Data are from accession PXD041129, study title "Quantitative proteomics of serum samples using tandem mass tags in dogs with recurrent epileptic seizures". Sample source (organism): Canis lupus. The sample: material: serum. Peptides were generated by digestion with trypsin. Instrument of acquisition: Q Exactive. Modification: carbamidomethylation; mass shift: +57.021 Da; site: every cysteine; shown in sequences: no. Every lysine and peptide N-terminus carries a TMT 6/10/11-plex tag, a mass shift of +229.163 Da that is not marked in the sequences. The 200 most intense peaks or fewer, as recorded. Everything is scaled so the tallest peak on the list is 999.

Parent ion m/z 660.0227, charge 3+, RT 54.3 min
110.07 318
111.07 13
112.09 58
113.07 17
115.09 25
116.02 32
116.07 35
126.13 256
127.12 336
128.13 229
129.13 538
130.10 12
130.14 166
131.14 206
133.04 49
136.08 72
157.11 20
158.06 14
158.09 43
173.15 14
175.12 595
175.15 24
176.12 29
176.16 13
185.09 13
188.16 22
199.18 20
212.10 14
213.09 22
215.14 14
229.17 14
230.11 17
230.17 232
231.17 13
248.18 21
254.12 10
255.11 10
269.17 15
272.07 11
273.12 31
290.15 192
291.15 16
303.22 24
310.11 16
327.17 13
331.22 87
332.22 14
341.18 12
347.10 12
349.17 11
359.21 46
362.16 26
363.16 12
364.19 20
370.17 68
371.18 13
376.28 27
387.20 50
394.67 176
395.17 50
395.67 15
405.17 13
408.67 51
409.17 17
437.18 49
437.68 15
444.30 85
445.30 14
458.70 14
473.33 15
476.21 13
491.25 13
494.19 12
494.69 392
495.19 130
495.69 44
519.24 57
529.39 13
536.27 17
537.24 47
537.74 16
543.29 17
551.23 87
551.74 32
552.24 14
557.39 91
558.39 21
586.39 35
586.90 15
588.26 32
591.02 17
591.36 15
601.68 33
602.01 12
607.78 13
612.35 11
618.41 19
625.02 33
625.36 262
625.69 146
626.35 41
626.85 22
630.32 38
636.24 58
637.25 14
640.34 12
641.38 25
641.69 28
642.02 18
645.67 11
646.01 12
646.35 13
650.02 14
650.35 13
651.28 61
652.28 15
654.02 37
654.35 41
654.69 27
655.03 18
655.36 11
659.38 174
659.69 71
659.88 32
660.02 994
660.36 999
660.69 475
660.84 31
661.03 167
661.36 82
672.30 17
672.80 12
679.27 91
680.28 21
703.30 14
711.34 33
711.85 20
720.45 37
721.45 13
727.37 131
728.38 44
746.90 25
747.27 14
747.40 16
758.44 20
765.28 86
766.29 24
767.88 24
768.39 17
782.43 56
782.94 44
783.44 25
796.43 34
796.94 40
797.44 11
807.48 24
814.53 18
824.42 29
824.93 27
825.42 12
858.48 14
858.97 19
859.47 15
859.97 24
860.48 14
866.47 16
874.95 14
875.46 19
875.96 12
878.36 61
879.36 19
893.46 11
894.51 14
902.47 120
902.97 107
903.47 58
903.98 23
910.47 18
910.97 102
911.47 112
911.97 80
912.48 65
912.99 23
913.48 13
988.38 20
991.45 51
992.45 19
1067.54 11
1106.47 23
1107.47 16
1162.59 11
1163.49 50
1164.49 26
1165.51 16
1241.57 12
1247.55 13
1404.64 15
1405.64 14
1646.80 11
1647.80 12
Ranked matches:
1. TLIYSSSNRPSGVPDR (confidence 99%)
Modified residues: only the fixed ones; Elemental formula: C82[13C]4H141N24[15N]O28; Monoisotopic mass: 1977.0482 Da; Matched intensity: 59%; Bond coverage: 13 of 15; Neutral mass: 1977.046 Da; Order not shown by the fragments: S7-R9
Labelled peaks: 660.36 precursor^3+i, 660.02 precursor^3, 175.12 y(1), 129.13 reporter ion, 660.69 precursor^3+2i, 127.12 reporter ion, 126.13 reporter ion, 230.17 intact tag, 128.13 reporter ion, 131.14 reporter ion, 290.15 y(2), 661.03 precursor^3+3i, 130.14 reporter ion, 727.37 y(7), 902.47 b(15)^2, 902.97 b(15)^2+i, 557.39 b(3), 331.22 b(1), 444.30 b(2), 136.08 Y immonium, 370.17 y(3)-NH3, 112.09 R-NH3 immonium, 903.47 b(15)^2+2i, 387.20 y(3), 728.38 y(7)+i, 158.09 y(1)-NH3, 626.35 b(9)^2, 654.35 precursor-H2O^3+i, 796.94 b(13)^2+i, 630.32 y(6), 654.02 precursor-H2O^3, 720.45 b(4), 796.43 b(13)^2, 711.34 y(13)^2, 273.12 y(2)-NH3, 824.42 y(15)^2, 176.12 y(1)+i, 654.69 precursor-H2O^3+2i, 746.90 b(12)^2, 807.48 b(5), 767.88 y(14)^2, 303.22 a(1), 903.98 b(15)^2+3i, 626.85 b(9)^2+i, 558.39 b(3)+i, 364.19 y(7)^2, 157.11 y(1)-H2O, 711.85 y(13)^2+i, 655.03 precursor-H2O^3+3i, 543.29 y(5), 768.39 y(14)^2+i, 291.15 y(2)+i, 747.40 b(12)^2+i, 1404.64 y(13)-NH3, 1405.64 y(13)-NH3+i, 332.22 b(1)+i, 445.30 b(2)+i, 894.51 b(6), 231.17 intact tag+i, 529.39 a(3), 371.18 y(3)-NH3+i, 721.45 b(4)+i, 341.18 internal PSGV, 893.46 b(15)-H2O^2, 797.44 b(13)^2+2i
Probable second peptide in the scan: ECCHGDLLECADDR, charge 3, m/z 660.28; its peaks: 405.17 y(3), 476.21 y(4), 519.24 b(2), 636.24 y(5), 679.27 b(3), 765.28 y(6), 878.36 y(7), 988.38 b(6), 991.45 y(8), 1106.47 y(9), 1163.49 y(10)